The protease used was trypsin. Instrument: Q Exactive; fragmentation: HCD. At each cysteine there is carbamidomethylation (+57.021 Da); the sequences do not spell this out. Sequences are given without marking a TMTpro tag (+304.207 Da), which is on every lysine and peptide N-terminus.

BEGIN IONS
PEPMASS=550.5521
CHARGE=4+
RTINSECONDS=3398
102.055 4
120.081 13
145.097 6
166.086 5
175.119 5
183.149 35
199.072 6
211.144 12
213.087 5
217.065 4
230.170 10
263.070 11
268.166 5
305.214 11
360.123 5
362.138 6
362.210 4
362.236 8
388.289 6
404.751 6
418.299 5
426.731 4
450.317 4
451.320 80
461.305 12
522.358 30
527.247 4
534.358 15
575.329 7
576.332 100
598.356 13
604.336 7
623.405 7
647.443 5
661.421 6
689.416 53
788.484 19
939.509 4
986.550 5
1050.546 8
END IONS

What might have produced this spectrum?
GVDIVM(+15.99)DPLGGSDTAK
Confidence: 99%

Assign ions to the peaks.
  576.332 b(3)
  451.320 y(1)
  689.416 b(4)
  183.149 PL-CO internal
  522.358 y(2)
  788.484 b(5)
  211.144 PL internal
  461.305 b(2)
  263.070 M(+15.99)D internal
  305.214 cleaved tag
  362.236 b(1)
  1050.546 b(7)
  623.405 y(3)
  575.329 y(9)++
  661.421 a(4)
  362.138 VM(+15.99)D internal
  213.087 DP internal
  268.166 PLG internal
  986.550 b(7)-CH4SO
  360.123 M(+15.99)DP internal
  939.509 y(7)
  527.247 PLGGSD internal

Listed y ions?
y1, y2, y3, y7 and y9.